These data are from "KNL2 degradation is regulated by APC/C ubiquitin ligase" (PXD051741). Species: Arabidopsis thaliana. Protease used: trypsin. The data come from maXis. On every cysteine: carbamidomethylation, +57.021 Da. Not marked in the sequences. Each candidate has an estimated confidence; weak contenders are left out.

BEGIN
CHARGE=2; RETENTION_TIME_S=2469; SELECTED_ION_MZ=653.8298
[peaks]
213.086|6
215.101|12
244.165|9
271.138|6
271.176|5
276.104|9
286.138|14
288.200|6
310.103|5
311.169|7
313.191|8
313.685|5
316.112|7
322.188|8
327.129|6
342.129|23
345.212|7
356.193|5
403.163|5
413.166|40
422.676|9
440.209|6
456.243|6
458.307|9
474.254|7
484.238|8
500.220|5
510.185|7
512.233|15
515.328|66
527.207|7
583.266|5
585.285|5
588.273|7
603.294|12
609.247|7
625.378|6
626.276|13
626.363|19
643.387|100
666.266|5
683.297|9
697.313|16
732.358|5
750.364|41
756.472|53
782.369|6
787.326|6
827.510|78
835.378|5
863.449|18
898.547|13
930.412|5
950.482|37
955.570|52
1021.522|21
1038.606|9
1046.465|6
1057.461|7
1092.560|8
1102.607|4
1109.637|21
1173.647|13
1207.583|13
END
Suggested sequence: VDAASLFEETPK (99%)
Elemental formula: C58H91N13O21
Matched intensity: 22%
Backbone bonds with an ion: 10 of 11
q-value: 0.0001
Precursor neutral mass: 1305.645 Da
Order not shown by the fragments: P11-K12
Ion assignments:
  750.364 y6
  950.482 y8
  1021.522 y9
  863.449 y7
  286.138 b3
  1207.583 y11
  603.294 y5
  215.101 b2
  244.165 y2
  1092.560 y10
  345.212 y3
  474.254 y4
  456.243 y4-H2O
  585.285 y5-H2O
  732.358 y6-H2O